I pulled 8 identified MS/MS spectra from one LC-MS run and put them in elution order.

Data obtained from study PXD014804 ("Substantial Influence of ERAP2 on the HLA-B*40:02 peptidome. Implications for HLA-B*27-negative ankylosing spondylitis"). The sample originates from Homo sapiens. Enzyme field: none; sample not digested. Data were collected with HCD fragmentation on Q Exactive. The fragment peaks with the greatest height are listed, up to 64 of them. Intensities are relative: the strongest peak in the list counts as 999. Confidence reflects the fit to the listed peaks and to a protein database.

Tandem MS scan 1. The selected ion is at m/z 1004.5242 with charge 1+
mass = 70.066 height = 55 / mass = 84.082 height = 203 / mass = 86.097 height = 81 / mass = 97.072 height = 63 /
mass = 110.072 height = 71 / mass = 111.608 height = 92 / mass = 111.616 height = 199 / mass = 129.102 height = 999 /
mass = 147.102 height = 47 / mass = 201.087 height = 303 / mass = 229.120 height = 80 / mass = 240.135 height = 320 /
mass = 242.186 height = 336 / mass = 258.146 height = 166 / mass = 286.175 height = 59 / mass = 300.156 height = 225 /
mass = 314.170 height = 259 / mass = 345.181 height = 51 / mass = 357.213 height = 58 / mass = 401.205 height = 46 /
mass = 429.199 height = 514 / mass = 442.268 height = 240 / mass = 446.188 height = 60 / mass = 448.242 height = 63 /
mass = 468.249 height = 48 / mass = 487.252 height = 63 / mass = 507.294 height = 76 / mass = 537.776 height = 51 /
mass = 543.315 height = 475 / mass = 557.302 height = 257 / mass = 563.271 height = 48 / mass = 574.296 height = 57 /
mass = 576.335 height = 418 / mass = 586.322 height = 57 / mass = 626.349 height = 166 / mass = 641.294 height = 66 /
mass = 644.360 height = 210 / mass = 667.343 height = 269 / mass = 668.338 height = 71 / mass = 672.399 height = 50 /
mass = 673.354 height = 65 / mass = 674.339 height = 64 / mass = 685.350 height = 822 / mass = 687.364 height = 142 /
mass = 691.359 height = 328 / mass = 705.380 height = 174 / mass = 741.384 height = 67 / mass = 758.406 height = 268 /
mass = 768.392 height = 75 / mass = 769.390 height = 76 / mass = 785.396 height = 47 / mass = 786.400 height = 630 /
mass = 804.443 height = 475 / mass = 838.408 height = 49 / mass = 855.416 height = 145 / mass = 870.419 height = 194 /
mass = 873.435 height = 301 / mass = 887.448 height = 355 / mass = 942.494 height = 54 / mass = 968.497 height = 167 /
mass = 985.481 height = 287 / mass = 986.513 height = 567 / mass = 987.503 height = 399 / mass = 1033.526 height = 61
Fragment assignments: y(4) at 448.24, y(5) +K at 576.34, y(6) +E at 705.38, y(7) +V at 804.44, b(2) +AE at 201.09, b(3) +V at 300.16, b(4) +E at 429.20, b(6) +KQ at 685.35, b(7) +T at 786.40, b(8) +S at 873.44, y(6)-H2O at 687.36, b(6)-H2O at 667.34, b(7)-H2O at 768.39, b(8)-H2O at 855.42, a(4) at 401.21, a(7) at 758.41, p-H2O at 986.51, p-NH3 at 987.50, internal-EV at 229.12, internal-EK-H2O at 240.14, internal-EK at 258.15, internal-VEK at 357.21, internal-EKQT at 487.25, Imm-K-NH3 at 84.08, Imm-L/I at 86.10
Best hit: AEVEKQTSL (prob. 99%)
Elemental formula: C42H73N11O17
Matched intensity: 53%
Organism: Homo sapiens

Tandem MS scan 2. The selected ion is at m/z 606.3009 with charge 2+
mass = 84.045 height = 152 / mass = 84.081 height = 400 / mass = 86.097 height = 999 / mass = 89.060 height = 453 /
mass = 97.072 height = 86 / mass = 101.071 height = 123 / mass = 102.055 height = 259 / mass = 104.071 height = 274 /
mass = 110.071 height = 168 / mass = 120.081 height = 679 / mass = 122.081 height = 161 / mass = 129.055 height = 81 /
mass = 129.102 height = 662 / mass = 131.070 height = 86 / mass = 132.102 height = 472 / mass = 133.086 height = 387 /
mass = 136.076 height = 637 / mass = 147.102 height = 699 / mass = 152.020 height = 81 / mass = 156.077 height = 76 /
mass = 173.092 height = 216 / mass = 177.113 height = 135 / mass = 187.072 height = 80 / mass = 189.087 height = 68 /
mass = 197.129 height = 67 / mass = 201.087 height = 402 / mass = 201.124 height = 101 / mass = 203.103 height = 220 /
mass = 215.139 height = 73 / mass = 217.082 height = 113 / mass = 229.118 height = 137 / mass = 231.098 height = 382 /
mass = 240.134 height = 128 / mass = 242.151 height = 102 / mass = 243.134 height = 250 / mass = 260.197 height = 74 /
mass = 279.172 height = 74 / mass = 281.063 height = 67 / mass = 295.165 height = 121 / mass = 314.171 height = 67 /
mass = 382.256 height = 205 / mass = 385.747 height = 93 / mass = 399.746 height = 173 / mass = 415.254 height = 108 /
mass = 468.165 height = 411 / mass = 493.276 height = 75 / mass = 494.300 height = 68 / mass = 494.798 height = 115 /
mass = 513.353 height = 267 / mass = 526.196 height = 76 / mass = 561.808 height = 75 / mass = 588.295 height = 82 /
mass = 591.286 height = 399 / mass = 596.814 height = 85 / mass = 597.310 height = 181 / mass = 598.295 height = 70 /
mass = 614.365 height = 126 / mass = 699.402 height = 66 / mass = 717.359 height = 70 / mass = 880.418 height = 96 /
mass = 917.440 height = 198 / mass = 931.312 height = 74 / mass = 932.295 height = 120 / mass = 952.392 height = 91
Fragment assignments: y(1) +L at 132.10, y(2) +Y at 295.17, b(2) +AE at 201.09, b(3) +L at 314.17, b(8) at 917.44, y(7)-H2O at 880.42, a(2) at 173.09, Imm-E-H2O at 84.05, Imm-K-NH3 at 84.08, Imm-L/I at 86.10, Imm-Q at 101.07, Imm-E at 102.06, Imm-Y at 136.08
Best hit: AELQEKM[Oxidation]AYL (prob. 90%)
Elemental formula: C53H86N12O18S
Matched intensity: 32%

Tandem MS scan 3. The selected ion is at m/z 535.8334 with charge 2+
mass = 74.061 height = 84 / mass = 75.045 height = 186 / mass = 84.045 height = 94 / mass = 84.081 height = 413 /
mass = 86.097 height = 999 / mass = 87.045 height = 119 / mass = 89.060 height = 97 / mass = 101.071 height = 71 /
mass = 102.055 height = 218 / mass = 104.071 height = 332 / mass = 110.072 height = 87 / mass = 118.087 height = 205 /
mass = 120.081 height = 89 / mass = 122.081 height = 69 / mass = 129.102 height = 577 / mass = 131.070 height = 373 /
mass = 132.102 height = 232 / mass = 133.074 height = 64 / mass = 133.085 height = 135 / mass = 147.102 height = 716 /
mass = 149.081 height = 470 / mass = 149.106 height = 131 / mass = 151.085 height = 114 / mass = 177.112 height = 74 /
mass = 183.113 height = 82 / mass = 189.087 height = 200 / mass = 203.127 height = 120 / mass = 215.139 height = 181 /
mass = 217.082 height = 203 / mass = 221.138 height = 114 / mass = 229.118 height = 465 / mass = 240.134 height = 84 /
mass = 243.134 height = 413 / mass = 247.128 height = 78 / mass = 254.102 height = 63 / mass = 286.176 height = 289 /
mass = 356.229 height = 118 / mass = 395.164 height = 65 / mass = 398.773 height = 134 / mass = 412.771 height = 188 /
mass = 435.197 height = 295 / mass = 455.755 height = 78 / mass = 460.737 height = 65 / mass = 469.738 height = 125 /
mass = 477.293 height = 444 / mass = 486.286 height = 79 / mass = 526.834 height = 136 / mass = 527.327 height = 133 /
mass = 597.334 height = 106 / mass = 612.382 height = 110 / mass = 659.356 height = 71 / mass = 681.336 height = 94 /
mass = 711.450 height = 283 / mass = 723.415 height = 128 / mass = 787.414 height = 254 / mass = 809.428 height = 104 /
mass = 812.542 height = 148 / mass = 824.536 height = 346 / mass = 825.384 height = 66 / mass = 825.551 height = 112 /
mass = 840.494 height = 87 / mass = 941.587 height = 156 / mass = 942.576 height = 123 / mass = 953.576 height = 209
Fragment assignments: y(1) +V at 118.09, y(2) +E at 247.13, b(5) at 612.38, b(6) +V at 711.45, b(6)++ at 356.23, b(7) +L at 824.54, b(7)++ at 412.77, b(8) +E at 953.58, b(8)++ at 477.29, y(2)-H2O at 229.12, b(2)-H2O at 240.13, Imm-E-H2O at 84.05, Imm-K-NH3 at 84.08, Imm-L/I at 86.10, Imm-E at 102.06
Best hit: KERVVVLEV (prob. 99%)
Elemental formula: C48H87N13O14
Matched intensity: 34%
Organism: Homo sapiens

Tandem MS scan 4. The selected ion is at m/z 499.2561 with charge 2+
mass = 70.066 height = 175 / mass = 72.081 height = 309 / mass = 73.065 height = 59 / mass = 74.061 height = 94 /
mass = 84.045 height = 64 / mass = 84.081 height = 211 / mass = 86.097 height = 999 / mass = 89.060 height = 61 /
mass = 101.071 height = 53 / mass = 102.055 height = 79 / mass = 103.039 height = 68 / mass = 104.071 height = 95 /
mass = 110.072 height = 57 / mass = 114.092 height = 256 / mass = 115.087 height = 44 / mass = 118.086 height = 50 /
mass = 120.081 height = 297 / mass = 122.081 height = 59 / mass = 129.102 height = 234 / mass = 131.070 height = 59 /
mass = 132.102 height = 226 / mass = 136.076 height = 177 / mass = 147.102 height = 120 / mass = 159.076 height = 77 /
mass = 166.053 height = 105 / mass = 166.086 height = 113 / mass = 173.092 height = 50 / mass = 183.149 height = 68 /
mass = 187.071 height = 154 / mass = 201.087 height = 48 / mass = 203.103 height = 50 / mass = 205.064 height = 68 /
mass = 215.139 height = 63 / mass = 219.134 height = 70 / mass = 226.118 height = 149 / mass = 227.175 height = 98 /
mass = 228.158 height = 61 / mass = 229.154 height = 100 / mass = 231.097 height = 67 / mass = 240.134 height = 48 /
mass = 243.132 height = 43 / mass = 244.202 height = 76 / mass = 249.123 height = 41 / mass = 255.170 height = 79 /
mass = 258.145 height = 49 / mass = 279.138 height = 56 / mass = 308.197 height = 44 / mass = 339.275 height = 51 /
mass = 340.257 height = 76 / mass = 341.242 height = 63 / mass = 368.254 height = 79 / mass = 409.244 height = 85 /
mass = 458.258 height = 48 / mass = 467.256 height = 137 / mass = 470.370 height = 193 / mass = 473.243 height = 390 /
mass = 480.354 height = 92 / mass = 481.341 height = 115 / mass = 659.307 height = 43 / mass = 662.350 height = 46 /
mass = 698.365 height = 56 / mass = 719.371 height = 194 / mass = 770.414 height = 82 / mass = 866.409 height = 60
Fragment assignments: y(1) +L at 132.10, y(2) +M[Oxidation] at 279.14, b(2) +KE at 258.15, b(4) +TV at 458.26, b(6) +GF at 662.35, b(7) +G at 719.37, b(8) +M[Oxidation] at 866.41, y(1)-H2O at 114.09, y(2)-CH4SO at 215.14, b(2)-H2O at 240.13, p-CH4SO++ at 467.26, Imm-V at 72.08, Imm-T at 74.06, Imm-E-H2O at 84.05, Imm-K-NH3 at 84.08, Imm-L/I at 86.10, Imm-E at 102.06, Imm-F at 120.08
Best hit: KETVGFGM[Oxidation]L (prob. 99%)
Elemental formula: C44H72N10O14S
Matched intensity: 44%
Organism: Homo sapiens

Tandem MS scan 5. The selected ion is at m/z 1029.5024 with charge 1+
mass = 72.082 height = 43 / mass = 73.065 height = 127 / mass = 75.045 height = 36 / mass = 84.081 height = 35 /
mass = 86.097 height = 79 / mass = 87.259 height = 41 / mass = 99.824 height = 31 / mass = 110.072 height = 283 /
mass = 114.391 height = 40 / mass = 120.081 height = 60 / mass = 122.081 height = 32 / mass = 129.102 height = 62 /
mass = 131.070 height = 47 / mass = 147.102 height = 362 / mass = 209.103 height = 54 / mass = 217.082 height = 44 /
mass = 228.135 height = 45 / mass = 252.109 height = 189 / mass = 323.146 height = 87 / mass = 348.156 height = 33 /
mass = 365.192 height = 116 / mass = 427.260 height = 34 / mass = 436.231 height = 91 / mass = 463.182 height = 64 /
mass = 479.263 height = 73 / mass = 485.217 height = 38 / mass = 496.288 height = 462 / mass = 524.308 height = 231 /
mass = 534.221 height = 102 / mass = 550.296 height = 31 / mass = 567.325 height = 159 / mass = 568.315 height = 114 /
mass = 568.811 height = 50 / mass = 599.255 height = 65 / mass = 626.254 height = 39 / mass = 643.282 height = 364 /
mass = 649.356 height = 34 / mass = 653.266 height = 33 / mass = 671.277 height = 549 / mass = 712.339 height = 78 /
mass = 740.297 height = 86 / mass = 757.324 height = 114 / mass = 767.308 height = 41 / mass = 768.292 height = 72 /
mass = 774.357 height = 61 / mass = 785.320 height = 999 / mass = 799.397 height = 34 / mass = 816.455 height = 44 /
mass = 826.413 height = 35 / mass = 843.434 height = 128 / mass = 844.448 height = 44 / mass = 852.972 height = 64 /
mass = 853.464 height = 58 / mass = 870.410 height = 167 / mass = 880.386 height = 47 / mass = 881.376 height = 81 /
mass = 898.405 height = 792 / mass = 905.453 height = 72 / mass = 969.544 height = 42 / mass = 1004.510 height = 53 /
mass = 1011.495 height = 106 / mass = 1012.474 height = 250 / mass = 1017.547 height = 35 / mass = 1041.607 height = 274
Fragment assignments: y(4) at 496.29, y(5) +A at 567.33, y(7) +FE at 843.43, b(4) at 463.18, b(5) +A at 534.22, b(6) +H at 671.28, b(7) +N at 785.32, b(8) +I at 898.41, y(4)-NH3 at 479.26, y(5)-NH3 at 550.30, y(7)-NH3 at 826.41, b(6)-H2O at 653.27, b(7)-H2O at 767.31, b(7)-NH3 at 768.29, b(8)-H2O at 880.39, b(8)-NH3 at 881.38, a(6) at 643.28, a(7) at 757.32, a(8) at 870.41, p-H2O at 1011.50, p-NH3 at 1012.47, internal-AH at 209.10, internal-NI at 228.14, internal-HN at 252.11, internal-AHN at 323.15, internal-FEA at 348.16, internal-HNI at 365.19, internal-AHNI at 436.23, internal-FEAH at 485.22, Imm-L/I at 86.10, Imm-H at 110.07, Imm-F at 120.08
Best hit: ADFEAHNIL (prob. 99%)
Elemental formula: C46H68N12O15
Matched intensity: 70%
Organism: Homo sapiens

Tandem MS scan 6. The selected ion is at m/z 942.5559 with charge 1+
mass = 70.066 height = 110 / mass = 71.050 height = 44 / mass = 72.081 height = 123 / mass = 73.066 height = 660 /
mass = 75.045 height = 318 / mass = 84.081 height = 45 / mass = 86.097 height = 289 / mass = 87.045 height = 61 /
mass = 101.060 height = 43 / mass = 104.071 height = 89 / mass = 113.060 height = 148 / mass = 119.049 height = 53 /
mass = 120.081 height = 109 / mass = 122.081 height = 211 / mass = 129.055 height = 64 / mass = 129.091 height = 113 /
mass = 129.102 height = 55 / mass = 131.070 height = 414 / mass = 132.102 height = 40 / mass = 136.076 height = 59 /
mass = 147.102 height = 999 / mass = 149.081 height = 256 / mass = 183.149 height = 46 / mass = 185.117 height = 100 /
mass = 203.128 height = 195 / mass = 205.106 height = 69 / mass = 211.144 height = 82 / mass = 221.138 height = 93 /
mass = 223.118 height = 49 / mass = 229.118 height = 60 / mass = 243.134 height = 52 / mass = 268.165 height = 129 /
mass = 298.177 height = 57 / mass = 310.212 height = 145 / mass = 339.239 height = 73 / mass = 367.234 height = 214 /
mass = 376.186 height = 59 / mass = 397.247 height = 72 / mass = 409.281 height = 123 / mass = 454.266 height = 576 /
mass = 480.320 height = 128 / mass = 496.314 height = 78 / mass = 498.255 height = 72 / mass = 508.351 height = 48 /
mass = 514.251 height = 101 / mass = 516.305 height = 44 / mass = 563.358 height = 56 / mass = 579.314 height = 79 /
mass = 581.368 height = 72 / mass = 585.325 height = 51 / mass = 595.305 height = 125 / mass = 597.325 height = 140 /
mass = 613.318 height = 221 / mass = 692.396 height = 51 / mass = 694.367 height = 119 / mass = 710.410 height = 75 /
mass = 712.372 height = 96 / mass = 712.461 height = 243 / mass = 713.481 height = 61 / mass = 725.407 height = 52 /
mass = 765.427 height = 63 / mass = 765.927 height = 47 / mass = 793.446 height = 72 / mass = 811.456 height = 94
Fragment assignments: y(1) +L at 132.10, y(7) at 712.46, b(5) at 498.26, b(6) +V at 597.33, b(7) +L at 710.41, b(8) +T at 811.46, b(6)-H2O at 579.31, b(7)-H2O at 692.40, b(8)-H2O at 793.45, Imm-P at 70.07, Imm-V at 72.08, Imm-L/I at 86.10
Best hit: TEPGLVLTL (prob. 90%)
Elemental formula: C43H75N9O14
Matched intensity: 16%
Organism: Homo sapiens

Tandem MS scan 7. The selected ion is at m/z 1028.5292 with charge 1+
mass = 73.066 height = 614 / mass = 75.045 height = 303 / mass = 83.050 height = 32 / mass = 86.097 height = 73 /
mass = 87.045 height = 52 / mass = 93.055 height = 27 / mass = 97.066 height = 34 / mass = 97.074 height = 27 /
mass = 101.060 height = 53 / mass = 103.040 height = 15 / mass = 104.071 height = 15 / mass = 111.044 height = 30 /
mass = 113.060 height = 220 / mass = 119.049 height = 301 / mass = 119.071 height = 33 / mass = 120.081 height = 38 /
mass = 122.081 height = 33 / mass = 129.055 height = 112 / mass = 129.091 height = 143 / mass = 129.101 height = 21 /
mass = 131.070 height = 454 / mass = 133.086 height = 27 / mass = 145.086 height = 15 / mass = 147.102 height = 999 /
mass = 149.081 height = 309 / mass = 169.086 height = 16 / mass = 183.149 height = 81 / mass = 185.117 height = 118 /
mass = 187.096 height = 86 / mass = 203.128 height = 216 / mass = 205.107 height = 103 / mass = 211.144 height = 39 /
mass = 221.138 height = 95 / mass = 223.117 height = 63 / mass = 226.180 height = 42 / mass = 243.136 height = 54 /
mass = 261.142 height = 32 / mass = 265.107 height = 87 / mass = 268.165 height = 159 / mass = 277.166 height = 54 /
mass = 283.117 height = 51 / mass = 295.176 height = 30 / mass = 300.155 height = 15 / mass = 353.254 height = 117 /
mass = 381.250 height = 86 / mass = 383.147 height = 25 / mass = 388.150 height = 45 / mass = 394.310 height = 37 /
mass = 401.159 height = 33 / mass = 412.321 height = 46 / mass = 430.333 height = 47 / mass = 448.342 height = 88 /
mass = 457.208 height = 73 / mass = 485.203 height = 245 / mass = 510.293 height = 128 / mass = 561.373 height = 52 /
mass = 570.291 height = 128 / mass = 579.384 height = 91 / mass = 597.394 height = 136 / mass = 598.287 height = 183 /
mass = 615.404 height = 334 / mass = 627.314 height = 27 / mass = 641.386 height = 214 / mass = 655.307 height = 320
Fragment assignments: y(2) +EL at 261.14, y(6) at 641.39, b(3) +[Gln->pyro-Glu]-QEF at 388.15, b(4) +P at 485.20, b(5) +L at 598.29, b(6) +G at 655.31, y(2)-H2O at 243.14, a(4) at 457.21, a(5) at 570.29, a(6) at 627.31, Imm-L/I at 86.10, Imm-F at 120.08
Best hit: [Gln->pyro-Glu]-QEFPLGIEL (prob. 90%)
Elemental formula: C49H73N9O15
Matched intensity: 18%
Organism: Homo sapiens

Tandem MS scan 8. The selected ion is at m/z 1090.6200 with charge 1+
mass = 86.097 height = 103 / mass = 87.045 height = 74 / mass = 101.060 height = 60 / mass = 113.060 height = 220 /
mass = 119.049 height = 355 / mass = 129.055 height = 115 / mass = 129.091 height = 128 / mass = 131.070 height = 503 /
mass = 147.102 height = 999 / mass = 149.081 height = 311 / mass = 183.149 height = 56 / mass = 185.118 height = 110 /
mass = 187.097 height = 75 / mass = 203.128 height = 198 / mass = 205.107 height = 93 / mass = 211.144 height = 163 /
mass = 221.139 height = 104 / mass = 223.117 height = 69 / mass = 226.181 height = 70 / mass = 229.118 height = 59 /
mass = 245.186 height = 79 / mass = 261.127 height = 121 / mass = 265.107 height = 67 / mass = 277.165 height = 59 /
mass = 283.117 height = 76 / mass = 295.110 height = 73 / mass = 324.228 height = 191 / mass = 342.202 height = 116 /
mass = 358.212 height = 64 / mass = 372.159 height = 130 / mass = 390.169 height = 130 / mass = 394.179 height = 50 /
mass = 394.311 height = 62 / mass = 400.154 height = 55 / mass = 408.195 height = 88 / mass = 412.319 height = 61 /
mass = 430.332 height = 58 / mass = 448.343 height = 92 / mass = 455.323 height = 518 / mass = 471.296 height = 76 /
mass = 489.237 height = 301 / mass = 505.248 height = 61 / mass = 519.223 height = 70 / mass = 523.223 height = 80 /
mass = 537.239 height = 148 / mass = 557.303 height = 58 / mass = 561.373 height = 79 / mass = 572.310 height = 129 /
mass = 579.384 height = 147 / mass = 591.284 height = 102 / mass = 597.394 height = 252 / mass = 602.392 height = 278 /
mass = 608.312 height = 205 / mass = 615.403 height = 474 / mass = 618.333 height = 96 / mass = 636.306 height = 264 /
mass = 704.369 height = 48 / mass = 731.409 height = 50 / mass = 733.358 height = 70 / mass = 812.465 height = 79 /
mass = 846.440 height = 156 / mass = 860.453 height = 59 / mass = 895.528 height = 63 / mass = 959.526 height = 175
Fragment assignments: y(2) +LL at 245.19, y(4) +PL at 455.32, y(5) +F at 602.39, b(2) +VE at 229.12, b(3) +L at 342.20, b(4) +M[Oxidation] at 489.24, b(5) +F at 636.31, b(6) +P at 733.36, b(7) +L at 846.44, b(8) +L at 959.53, b(5)-CH4SO at 572.31, b(8)-CH4SO at 895.53, a(5) at 608.31, internal-PLL at 324.23, internal-FPL at 358.21, internal-ELM[Oxidation]-H2O at 372.16, internal-ELM[Oxidation] at 390.17, internal-LM[Oxidation]F at 408.20, internal-FPLL at 471.30, internal-LM[Oxidation]FP at 505.25, internal-ELM[Oxidation]F at 537.24, Imm-L/I at 86.10
Best hit: VELM[Oxidation]FPLLL (prob. 99%)
Elemental formula: C53H87N9O13S
Matched intensity: 36%
Organism: Homo sapiens